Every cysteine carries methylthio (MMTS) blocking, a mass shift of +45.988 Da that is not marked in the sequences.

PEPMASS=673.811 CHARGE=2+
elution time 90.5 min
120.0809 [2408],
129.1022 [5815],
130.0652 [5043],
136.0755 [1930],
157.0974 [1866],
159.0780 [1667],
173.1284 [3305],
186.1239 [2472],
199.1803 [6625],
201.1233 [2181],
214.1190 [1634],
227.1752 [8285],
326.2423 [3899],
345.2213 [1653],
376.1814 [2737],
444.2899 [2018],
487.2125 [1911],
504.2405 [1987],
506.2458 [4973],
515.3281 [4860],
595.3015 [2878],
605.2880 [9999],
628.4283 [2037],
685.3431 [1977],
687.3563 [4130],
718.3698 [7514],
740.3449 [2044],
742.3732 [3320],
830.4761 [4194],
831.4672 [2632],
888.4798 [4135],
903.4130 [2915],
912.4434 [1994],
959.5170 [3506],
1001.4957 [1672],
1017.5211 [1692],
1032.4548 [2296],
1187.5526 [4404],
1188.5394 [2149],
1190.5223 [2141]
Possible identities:
1. GVSAEYSFPLCK	probable
Modifications: only the fixed ones; Calculated mass: 1345.6046 Da; Explained intensity: 20%; Cleavages seen: 5 of 11; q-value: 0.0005; Protein: Sorting and assembly machinery component 50 homolog (Samm50, Q6AXV4); Order not fixed by the main ion series: G1-V2, S3-A4, S7-F8, P9-K12
What each peak is: {"129.1022": "a2", "506.2458": "y4", "903.4130": "y7", "120.0809": "imm F", "1032.4548": "y8", "1190.5223": "y10", "740.3449": "y6", "136.0755": "imm Y", "157.0974": "b2"}
Further peaks fit a co-eluting peptide: TVQDALSSMQESDIAVVAR (3+, m/z 674.01): b2 201.1233, y4 444.2899, y5 515.3281, y8 830.4761, y9 959.5170

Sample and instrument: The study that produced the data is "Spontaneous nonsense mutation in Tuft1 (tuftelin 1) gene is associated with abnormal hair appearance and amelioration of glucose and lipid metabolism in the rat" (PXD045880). The analysed material came from Rattus norvegicus. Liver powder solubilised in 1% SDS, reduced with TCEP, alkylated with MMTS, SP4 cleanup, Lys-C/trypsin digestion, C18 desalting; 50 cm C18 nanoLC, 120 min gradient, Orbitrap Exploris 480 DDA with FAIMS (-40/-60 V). The sample: strain: BXH6 recombinant inbred; material: liver; genotype: Tuft1 nonsense mutant. Protease used: trypsin. Instrument and fragmentation method: Orbitrap Exploris 480, HCD.